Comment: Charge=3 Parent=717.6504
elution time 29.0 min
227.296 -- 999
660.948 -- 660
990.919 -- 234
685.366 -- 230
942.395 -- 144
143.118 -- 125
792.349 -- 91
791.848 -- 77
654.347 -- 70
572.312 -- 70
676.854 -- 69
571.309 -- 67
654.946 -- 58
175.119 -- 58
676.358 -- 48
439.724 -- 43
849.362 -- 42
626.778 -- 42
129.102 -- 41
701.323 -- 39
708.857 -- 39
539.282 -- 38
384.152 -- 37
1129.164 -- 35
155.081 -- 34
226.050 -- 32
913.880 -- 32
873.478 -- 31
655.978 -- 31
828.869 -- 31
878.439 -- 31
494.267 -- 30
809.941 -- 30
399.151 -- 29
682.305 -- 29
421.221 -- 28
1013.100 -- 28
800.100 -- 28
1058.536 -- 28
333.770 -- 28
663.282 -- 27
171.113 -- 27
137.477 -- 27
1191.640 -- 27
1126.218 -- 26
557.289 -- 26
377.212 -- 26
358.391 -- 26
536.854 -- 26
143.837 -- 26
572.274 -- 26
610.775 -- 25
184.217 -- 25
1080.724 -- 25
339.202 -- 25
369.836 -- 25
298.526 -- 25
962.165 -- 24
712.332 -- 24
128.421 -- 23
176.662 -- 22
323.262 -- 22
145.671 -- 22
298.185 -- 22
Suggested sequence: GIPGEDGYRGYP[+15.9949]GDEGGPGER (very low, 35%); or other (medium, 65%)
Fragment assignments:
227.296 -- 999 <unknown>
660.948 -- 660 <y19+++>
990.919 -- 234 <y19++>
685.366 -- 230 <unknown>
942.395 -- 144 <y18++>
143.118 -- 125 <a2+>
792.349 -- 91 <y15++ iso1>
791.848 -- 77 <y15++>
654.347 -- 70 <unknown>
572.312 -- 70 <unknown>
676.854 -- 69 <unknown>
571.309 -- 67 <unknown>
654.946 -- 58 <unknown>
175.119 -- 58 <y1+>
676.358 -- 48 <unknown>
439.724 -- 43 <unknown>
849.362 -- 42 <y16++>
626.778 -- 42 <unknown>
129.102 -- 41 <unknown>
701.323 -- 39 <y7+>
708.857 -- 39 <unknown>
539.282 -- 38 <unknown>
384.152 -- 37 <unknown>
1129.164 -- 35 <unknown>
155.081 -- 34 <unknown>
226.050 -- 32 <unknown>
913.880 -- 32 <y17++>
873.478 -- 31 <unknown>
655.978 -- 31 <unknown>
828.869 -- 31 <unknown>
878.439 -- 31 <unknown>
494.267 -- 30 <unknown>
809.941 -- 30 <unknown>
399.151 -- 29 <unknown>
682.305 -- 29 <unknown>
421.221 -- 28 <unknown>
1013.100 -- 28 <unknown>
800.100 -- 28 <unknown>
1058.536 -- 28 <unknown>
333.770 -- 28 <unknown>
663.282 -- 27 <unknown>
171.113 -- 27 <b2+>
137.477 -- 27 <unknown>
1191.640 -- 27 <unknown>
1126.218 -- 26 <unknown>
557.289 -- 26 <unknown>
377.212 -- 26 <unknown>
358.391 -- 26 <unknown>
536.854 -- 26 <unknown>
143.837 -- 26 <unknown>
572.274 -- 26 <y6+>
610.775 -- 25 <unknown>
184.217 -- 25 <unknown>
1080.724 -- 25 <unknown>
339.202 -- 25 <unknown>
369.836 -- 25 <unknown>
298.526 -- 25 <unknown>
962.165 -- 24 <unknown>
712.332 -- 24 <unknown>
128.421 -- 23 <unknown>
176.662 -- 22 <unknown>
323.262 -- 22 <unknown>
145.671 -- 22 <unknown>
298.185 -- 22 <unknown>

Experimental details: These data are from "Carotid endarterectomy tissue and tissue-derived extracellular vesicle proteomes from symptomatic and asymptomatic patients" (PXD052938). This sample is of Homo sapiens origin. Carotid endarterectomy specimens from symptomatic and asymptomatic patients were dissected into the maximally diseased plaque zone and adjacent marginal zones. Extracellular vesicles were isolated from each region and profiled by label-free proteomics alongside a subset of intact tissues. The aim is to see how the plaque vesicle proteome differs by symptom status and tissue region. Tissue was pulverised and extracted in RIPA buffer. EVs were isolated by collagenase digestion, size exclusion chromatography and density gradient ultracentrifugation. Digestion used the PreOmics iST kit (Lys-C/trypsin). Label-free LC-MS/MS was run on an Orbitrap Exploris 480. The protease used was trypsin. Fragmentation was carried out by HCD, with Orbitrap Exploris 480 as the instrument.